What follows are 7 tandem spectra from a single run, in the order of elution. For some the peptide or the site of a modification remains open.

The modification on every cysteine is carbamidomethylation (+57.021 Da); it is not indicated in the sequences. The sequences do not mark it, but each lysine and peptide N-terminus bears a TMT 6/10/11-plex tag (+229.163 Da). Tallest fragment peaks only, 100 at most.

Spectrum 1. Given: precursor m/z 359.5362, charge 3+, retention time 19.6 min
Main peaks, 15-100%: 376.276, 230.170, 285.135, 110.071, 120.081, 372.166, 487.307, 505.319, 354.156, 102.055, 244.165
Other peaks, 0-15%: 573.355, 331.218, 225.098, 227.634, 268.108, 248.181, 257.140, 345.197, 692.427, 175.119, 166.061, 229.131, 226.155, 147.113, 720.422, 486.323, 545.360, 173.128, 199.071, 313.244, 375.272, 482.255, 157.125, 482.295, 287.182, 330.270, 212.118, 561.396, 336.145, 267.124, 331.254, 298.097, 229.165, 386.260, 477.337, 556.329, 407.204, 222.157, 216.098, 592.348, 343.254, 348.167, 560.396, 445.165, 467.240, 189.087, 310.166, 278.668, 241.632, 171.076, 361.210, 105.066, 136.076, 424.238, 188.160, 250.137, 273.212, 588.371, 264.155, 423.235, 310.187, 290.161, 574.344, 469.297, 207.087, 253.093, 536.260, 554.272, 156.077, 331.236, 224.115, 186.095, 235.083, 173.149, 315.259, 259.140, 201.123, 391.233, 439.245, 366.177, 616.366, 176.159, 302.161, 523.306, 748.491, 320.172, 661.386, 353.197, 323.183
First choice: unassigned

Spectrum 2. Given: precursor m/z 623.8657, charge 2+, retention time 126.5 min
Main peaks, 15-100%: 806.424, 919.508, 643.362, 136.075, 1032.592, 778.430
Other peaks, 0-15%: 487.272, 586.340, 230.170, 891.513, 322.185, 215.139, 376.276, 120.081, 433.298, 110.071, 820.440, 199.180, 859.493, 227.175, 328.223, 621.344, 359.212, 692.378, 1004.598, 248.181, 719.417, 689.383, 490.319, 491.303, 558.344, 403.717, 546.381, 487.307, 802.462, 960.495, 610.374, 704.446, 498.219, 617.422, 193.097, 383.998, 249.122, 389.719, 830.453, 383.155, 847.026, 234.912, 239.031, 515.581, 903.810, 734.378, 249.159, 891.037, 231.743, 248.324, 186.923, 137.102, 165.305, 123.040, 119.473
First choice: ASGTPMPK
Chance of being right: 40%
Alternatives: none of these [60%]
Fragment annotation: y1 (376.276), y5 (802.462), y6 (859.493), b5 (643.362), tag ion (230.170)

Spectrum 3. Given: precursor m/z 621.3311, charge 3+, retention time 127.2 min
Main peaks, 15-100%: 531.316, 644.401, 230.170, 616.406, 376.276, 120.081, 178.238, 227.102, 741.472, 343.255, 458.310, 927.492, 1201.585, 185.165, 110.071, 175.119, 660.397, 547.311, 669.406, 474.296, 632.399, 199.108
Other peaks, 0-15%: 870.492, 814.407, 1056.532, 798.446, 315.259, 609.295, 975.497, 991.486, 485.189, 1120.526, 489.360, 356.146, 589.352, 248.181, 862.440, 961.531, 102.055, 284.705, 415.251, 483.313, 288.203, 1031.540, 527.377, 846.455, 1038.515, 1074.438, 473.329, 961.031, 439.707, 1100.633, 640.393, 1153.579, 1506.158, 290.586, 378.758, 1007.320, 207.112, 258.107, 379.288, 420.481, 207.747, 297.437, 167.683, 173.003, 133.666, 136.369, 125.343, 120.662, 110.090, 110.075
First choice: unassigned

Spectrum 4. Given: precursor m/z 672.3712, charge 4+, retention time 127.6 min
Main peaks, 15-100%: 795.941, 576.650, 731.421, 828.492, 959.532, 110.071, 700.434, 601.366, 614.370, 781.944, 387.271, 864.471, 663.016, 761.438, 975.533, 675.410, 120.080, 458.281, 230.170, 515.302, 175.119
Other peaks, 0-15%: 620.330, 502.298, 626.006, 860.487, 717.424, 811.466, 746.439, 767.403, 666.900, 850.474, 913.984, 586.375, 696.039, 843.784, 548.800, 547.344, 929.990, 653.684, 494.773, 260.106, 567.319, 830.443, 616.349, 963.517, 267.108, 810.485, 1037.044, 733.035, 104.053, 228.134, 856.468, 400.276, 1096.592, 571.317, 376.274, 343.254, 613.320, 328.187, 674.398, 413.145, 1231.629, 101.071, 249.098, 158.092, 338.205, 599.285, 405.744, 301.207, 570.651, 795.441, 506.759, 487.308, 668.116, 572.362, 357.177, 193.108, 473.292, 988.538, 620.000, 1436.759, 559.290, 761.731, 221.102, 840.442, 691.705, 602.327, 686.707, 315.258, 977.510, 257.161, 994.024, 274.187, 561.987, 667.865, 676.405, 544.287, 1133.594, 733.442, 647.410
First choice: unidentified

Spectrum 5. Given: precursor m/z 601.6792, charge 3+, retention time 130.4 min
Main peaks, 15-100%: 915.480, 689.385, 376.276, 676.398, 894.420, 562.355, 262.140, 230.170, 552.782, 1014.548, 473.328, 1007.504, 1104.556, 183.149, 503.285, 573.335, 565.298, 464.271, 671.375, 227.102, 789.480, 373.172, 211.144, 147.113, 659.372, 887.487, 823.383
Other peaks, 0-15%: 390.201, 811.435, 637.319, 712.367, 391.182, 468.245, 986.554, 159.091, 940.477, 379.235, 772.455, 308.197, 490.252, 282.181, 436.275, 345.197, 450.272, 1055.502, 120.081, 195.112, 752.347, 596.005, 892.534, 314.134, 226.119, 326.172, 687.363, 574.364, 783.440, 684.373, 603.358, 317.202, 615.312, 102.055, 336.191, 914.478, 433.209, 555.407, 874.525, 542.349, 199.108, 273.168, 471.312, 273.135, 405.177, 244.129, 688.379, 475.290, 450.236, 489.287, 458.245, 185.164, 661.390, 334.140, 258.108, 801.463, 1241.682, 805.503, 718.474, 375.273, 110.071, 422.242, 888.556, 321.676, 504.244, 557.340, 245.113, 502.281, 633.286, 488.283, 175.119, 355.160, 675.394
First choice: no reliable match

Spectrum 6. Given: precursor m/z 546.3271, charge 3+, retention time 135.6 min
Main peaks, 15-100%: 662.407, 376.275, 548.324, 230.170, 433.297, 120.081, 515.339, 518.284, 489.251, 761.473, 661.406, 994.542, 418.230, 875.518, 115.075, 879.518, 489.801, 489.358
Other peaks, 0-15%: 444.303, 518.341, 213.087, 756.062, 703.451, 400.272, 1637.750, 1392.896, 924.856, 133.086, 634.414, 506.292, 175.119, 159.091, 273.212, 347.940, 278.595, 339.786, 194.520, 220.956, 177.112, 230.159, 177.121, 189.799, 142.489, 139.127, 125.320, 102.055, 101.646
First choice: no peptide assigned

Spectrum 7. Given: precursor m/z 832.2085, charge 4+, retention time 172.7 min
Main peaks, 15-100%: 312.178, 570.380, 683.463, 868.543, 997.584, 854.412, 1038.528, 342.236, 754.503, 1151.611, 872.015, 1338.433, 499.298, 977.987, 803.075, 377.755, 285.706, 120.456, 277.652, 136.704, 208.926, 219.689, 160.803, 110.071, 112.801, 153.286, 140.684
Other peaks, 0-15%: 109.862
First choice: unknown

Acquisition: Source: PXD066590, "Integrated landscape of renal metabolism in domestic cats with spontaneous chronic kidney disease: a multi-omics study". The sample material stems from Felis catus. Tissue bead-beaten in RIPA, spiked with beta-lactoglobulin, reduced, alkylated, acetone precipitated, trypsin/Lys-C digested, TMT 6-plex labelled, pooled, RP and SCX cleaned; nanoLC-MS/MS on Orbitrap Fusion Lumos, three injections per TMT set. Sample details: material: kidney medulla. Protease for the digest: trypsin. The mass spectrometer used for acquisition was Orbitrap Fusion Lumos.